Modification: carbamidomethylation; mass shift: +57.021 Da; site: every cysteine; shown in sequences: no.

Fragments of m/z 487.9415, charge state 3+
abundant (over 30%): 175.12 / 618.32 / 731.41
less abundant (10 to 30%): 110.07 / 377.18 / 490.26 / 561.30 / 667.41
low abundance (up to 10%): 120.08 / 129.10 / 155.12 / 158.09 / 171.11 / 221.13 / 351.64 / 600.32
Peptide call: KM(+15.99)ISAALLGALSDR (0.90)
Molecular formula: C62H112N18O20S | Monoisotopic mass: 1460.8021 Da | Error: +0.4 ppm | Explained intensity: 84% | Bonds covered: 6 of 13
Fragment annotation: y1+ (175.12); y3+ (377.18); y4+ (490.26); y5+ (561.30); b6+ (618.32); b7+ (731.41); y1-NH3+ (158.09); b6-H2O+ (600.32); b7-CH4SO+ (667.41); internal LG (171.11)

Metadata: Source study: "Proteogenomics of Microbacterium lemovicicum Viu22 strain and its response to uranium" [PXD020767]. This sample is of Microbacterium sp. LEw-1055 origin. Conditions of this sample: strain: Viu22. Enzyme: trypsin. MS/MS acquired on Q Exactive HF.